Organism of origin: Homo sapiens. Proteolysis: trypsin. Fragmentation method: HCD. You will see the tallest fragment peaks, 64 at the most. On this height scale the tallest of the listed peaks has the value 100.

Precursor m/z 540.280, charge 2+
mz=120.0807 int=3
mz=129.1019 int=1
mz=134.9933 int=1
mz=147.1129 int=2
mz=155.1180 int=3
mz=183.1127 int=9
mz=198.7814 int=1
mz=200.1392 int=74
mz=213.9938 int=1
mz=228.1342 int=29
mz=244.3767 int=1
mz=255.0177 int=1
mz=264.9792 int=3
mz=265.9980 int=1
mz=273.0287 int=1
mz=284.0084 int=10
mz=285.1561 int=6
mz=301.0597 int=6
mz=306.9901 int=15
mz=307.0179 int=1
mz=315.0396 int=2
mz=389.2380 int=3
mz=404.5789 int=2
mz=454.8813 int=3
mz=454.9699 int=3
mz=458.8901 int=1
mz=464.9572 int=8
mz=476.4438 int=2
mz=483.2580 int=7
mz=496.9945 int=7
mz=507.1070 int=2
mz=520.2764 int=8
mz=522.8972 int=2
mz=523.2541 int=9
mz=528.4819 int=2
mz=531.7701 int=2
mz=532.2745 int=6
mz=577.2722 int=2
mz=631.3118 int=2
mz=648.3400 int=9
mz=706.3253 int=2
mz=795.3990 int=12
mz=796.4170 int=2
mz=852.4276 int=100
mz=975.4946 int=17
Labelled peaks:
147.1129: y(1) +K
389.2380: y(3) +LQ(deam)
520.2764: y(4) +M
648.3400: y(5) +Q
795.3990: y(6) +F
852.4276: y(7) +G
483.2580: y(8)(2+) +L
228.1342: b(2) +NL
285.1561: b(3) +G
129.1019: y(1)-18
631.3118: y(5)-17
200.1392: a(2)
531.7701: precursor-17(2+)
120.0807: immonium F
Peptide call: NLGFQMLQ(deam)K
How sure: near certain
Monoisotopic mass: 1078.5481 Da | From protein: SURP and G-patch domain-containing protein 2 (SUGP2, Q8IX01) | Position in protein: 1013-1021